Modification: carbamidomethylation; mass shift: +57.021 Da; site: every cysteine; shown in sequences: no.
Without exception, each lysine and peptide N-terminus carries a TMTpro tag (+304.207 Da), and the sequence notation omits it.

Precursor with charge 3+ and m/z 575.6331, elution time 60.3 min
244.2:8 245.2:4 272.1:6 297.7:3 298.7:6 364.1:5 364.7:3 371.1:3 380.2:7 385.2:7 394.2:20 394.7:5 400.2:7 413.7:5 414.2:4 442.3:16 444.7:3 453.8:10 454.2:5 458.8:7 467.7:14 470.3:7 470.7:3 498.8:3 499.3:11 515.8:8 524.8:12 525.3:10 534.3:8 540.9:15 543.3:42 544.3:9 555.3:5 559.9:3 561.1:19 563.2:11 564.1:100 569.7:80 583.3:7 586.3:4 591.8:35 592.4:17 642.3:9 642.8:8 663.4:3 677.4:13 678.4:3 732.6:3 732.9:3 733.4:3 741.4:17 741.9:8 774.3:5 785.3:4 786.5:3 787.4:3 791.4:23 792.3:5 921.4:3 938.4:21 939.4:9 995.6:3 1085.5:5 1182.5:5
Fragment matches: 244.2: y2, 400.2: y3, 563.2: y4, 677.4: y5, 791.4: y6, 938.4: y7, 1085.5: y8, 1182.5: y9, 591.8: y9(2+), 642.3: y10(2+), 442.3: b1, 787.4: b4, 394.2: b4(2+), 467.7: b5(2+), 524.8: b6(2+), 663.4: b8(2+), 741.4: b9(2+), 921.4: y7-NH3, 458.8: b5-H2O(2+), 515.8: b6-H2O(2+), 414.2: a1, 543.3: b2 or y8(2+), 569.7: precursor-H2O(3+), 678.4: y5+i, 792.3: y6+i, 939.4: y7+i
Match: HTPFFNNYRPQ (firm)
PTMs: only the fixed ones
Calculated mass: 1723.8755 Da
Explained intensity: 54%
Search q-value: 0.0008
Neutral mass: 1723.877 Da
Termini: one end was not made by the enzyme
Order taken from the database: P10-Q11

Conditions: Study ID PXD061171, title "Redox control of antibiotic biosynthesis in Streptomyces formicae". The sample was taken from Streptomyces formicae. The proteins were cleaved with trypsin. Acquired on Orbitrap Eclipse with CID. Fragment masses are of low resolution, good to about 0.5 m/z.